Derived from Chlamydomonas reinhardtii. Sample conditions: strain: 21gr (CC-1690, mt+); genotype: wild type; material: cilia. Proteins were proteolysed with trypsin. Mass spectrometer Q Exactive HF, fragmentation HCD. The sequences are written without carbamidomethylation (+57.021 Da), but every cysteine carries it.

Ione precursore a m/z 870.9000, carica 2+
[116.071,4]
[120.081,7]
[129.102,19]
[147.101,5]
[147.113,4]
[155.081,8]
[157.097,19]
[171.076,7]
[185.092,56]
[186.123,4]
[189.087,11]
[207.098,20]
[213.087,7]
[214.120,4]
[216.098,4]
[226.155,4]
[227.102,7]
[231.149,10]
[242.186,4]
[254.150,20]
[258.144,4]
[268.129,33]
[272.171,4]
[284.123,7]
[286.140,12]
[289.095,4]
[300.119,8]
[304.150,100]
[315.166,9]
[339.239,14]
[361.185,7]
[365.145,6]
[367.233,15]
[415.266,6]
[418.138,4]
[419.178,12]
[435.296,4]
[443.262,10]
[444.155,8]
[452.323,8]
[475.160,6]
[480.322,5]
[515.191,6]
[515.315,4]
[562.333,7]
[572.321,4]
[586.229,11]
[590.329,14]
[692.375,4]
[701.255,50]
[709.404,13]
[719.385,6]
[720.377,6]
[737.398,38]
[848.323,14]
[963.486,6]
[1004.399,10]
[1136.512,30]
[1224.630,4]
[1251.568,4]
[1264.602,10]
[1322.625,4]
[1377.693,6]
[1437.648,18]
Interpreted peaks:
  120.081 F immonium
  189.087 y2-H2O
  207.098 y2
  284.123 PEG internal
  286.140 y3-H2O
  289.095 GCA internal
  300.119 DPS internal
  304.150 y3
  315.166 TNV internal
  361.185 NVF internal
  415.266 a4
  418.138 EGCA internal
  419.178 y4
  443.262 b4
  444.155 PEGC internal
  515.191 PEGCA internal
  562.333 a5
  572.321 b5-H2O
  586.229 PEGCAA internal
  590.329 b5
  709.404 a6
  719.385 b6-H2O
  720.377 b6-NH3
  737.398 b6
  963.486 b8
  1004.399 y10
  1322.625 b12
  1437.648 b13
Interpretation: KTNVFFPEGCAADPST
Match probability: 0.99
PTMs: only the fixed ones | Calculated mass: 1739.7825 Da | Precursor mass error: +1.7 ppm | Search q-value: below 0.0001 | Protein: Uncharacterized protein (CHLRE_10g424250v5, A8ICC1) | Location: 227-242 | Organism: Chlamydomonas reinhardtii